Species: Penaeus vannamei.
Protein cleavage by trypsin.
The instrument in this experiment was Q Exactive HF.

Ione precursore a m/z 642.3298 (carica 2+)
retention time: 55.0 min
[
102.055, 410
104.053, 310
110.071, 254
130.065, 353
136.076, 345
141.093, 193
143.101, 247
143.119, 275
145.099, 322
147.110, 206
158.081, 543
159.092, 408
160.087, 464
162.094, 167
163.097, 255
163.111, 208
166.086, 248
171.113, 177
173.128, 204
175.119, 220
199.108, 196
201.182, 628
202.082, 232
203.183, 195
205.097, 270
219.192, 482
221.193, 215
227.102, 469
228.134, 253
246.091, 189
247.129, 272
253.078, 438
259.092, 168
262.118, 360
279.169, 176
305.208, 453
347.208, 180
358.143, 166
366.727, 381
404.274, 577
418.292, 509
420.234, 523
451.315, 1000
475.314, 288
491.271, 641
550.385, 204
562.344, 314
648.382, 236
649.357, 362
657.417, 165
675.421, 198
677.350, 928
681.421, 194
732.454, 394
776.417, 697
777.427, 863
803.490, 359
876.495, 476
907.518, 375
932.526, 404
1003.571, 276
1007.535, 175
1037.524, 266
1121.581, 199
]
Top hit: [iTRAQ8plex]-DAWVFGGLD (0.98)
Monoisotopic mass: 1282.6501 Da; Matched intensity: 21%; Cleavages seen: 5 of 8; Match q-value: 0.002; Protein: glutamate carboxypeptidase II (C7M84_003149, A0A423TNU3); Organism: Penaeus vannamei; Peptide ends: one end was not made by the enzyme; Residues whose order the peaks leave open: F5-G7, L8-D9
Interpreted peaks:
159.092	immonium W
247.129	y_2
305.208	whole tag
420.234	b_1
491.271	b_2
649.357	a_3
677.350	b_3
776.417	b_4
1037.524	b_7